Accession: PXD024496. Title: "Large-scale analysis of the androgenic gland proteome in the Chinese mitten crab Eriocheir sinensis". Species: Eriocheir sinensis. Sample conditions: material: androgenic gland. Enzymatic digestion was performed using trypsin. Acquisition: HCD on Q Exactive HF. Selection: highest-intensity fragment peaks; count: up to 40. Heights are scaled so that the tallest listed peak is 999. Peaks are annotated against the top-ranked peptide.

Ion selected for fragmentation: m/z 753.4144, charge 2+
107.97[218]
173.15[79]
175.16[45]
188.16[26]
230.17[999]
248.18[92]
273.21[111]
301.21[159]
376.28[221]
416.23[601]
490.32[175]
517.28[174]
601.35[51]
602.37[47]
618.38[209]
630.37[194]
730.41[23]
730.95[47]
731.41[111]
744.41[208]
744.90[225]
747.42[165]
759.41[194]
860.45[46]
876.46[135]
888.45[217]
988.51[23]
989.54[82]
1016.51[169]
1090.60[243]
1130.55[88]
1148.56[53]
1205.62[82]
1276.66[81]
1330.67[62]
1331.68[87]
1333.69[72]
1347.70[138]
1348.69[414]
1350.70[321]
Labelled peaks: 376.28 y1 | 490.32 y2 | 618.38 y3 | 747.42 y4 | 876.46 y5 | 989.54 y6 | 1090.60 y7 | 1205.62 y8 | 301.21 b1 | 416.23 b2 | 517.28 b3 | 630.37 b4 | 759.41 b5 | 888.45 b6 | 1016.51 b7 | 1130.55 b8 | 601.35 y3-NH3 | 273.21 a1 | 602.37 a4 | 860.45 a6 | 988.51 a7 | 744.41 prec-H2O++ | 744.90 prec-NH3++ | 230.17 whole tag
Candidate peptides:
- [TMT6plex]-ADTLEQ[Deamidated]QNK[TMT6plex]	almost certain, 99%
Mods: a TMT 6/10/11-plex tag on the N-terminus, deamidation on Q6 and a TMT 6/10/11-plex tag on K9
Calculated mass: 1504.8139 Da
Mass error: +0.2 ppm
Intensity explained: 72%
Cleavages seen: 8 of 8
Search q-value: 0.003
Residues the ladder does not order: none